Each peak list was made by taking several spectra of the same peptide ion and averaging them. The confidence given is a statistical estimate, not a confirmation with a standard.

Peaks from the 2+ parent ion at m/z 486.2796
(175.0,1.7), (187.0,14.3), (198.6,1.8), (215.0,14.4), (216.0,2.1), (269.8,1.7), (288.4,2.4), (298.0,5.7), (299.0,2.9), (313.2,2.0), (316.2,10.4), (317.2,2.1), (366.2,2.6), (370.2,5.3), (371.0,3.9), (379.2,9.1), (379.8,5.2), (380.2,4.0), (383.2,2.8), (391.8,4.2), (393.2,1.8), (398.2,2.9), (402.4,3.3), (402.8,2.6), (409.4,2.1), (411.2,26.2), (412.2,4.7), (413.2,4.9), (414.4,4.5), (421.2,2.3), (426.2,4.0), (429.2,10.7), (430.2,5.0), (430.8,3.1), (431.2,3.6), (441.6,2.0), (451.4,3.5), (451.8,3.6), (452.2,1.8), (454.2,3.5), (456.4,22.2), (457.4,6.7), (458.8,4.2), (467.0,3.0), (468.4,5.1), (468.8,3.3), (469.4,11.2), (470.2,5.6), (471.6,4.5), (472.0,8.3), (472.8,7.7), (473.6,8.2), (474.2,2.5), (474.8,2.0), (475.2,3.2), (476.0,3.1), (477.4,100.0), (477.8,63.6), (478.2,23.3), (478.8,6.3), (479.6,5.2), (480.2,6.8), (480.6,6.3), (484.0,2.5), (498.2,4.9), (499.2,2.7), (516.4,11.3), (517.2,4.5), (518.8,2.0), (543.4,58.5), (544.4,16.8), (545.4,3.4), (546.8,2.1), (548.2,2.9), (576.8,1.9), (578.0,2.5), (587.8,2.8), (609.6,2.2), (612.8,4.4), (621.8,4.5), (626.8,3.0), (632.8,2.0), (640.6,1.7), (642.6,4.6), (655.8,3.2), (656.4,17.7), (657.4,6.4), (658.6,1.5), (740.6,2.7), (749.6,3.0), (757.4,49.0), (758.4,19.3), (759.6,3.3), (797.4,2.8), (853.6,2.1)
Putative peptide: DVTLSPALR (prob. 0.99)
Modifications: none
Calculated monoisotopic mass: 970.5447 Da
Matched intensity: 53%
Bonds covered: 5 of 8
Order not fixed by the main ion series: D1-V2, P6-L8
Peaks accounted for: 456.4 is y4; 543.4 is y5; 656.4 is y6; 757.4 is y7; 379.2 is y7++; 215.0 is b2; 316.2 is b3; 429.2 is b4; 516.4 is b5; 797.4 is b8; 411.2 is b4-H2O; 187.0 is a2; 477.4 is p-H2O++; 412.2 is b4-H2O isotope; 457.4 is y4 isotope; 544.4 is y5 isotope; 657.4 is y6 isotope; 758.4 is y7 isotope

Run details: The sample derives from Danio rerio. Fragmentation = CID. Fragment masses are of low resolution, good to about 0.5 m/z.